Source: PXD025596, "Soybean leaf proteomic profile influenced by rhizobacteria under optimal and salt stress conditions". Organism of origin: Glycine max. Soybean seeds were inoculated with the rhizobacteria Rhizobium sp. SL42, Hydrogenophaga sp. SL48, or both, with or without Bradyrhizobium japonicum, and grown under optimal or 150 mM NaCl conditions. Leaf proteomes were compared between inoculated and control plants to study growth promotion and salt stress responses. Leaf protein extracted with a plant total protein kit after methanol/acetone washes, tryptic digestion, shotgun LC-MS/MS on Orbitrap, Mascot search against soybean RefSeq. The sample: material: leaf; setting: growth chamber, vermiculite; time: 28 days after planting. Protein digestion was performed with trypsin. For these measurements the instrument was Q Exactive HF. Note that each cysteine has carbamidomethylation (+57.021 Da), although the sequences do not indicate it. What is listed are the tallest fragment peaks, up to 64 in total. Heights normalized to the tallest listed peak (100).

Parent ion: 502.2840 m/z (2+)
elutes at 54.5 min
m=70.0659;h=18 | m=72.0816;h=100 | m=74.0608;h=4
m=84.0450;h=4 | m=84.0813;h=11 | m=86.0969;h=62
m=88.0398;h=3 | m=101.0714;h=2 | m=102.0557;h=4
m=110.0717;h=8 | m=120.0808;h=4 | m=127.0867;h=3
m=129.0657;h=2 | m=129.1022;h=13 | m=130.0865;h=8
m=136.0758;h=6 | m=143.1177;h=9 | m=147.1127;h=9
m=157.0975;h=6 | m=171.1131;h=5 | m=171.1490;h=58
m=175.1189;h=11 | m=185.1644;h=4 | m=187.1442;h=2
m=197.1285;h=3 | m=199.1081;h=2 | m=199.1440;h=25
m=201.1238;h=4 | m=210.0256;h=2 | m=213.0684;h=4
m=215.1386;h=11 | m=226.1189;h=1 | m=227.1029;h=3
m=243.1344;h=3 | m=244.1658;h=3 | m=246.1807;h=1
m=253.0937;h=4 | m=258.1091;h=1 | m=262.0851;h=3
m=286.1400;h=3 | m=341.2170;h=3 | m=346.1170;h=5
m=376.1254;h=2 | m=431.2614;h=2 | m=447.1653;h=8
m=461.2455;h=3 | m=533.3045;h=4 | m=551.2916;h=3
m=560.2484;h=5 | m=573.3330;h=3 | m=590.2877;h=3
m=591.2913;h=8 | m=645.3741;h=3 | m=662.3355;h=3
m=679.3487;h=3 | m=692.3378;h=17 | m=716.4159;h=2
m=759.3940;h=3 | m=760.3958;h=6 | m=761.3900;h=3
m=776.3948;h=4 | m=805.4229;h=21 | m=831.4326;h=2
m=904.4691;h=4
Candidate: VVITCNAVK
Estimated confidence: confident
Mods: only the fixed ones | Elemental formula: C43H78N12O13S | Calculated monoisotopic mass: 1002.5532 Da | Backbone bonds with an ion: 6 of 8 | Order not shown by the fragments: N6-A7
Annotated peaks:
72.0816 V immonium
74.0608 T immonium
84.0813 K-NH3 immonium
86.0969 L/I immonium
129.1022 y1-H2O
130.0865 y1-NH3
143.1177 internal AV-CO
147.1127 y1
171.1131 internal AV
171.1490 a2
187.1442 internal IT-CO
197.1285 internal IT-H2O
199.1440 b2
215.1386 internal IT
246.1807 y2
262.0851 internal TC
346.1170 internal CNA
376.1254 internal TCN
431.2614 y4
447.1653 internal TCNA
591.2913 y5
692.3378 y6
805.4229 y7